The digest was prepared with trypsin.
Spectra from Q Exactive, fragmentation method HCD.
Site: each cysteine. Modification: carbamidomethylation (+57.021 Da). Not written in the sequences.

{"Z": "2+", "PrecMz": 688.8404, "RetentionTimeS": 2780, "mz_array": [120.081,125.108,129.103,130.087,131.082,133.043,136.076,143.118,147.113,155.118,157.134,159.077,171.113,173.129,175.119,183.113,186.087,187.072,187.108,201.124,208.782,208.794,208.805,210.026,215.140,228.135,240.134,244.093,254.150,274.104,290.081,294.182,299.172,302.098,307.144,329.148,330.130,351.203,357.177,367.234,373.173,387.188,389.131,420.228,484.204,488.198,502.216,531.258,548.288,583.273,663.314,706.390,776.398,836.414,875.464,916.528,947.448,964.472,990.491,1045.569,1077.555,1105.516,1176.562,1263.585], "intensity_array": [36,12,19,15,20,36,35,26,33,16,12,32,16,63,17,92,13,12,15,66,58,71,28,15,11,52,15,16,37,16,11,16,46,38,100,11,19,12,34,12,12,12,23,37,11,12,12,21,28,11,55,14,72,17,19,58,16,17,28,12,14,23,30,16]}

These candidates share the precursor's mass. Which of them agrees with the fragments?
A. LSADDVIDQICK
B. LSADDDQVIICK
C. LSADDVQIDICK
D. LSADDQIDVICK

Option: A; peptide: LSADDVIDQICK. Matching the b and y ions to the spectrum gives 14 for A, 11 for B, 12 for C and 11 for D.

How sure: almost certain, 99%
Ion assignments: 129.103 (y1-H2O), 130.087 (y1-NH3), 131.082 (SA-CO internal), 133.043 (imm C(cam)), 147.113 (y1), 159.077 (SA internal), 173.129 (a2), 183.113 (b2-H2O), 187.072 (AD internal), 201.124 (b2), 244.093 (DQ internal), 254.150 (b3-H2O), 274.104 (SAD internal), 302.098 (ADD internal), 307.144 (y2), 330.130 (DDV internal), 357.177 (IDQ internal), 387.188 (b4), 389.131 (SADD internal), 420.228 (y3), 484.204 (b5-H2O), 502.216 (b5), 531.258 (y4-NH3), 548.288 (y4), 583.273 (b6-H2O), 663.314 (y5), 776.398 (y6), 875.464 (y7), 990.491 (y8), 1105.516 (y9), 1176.562 (y10), 1263.585 (y11)
Likely co-fragmented peptide: LNAIQDELQGFK, charge 2, m/z 688.37; its peaks: 228.135 (b2), 294.182 (y2), 299.172 (b3), 351.203 (y3), 836.414 (y7), 964.472 (y8), 1077.555 (y9)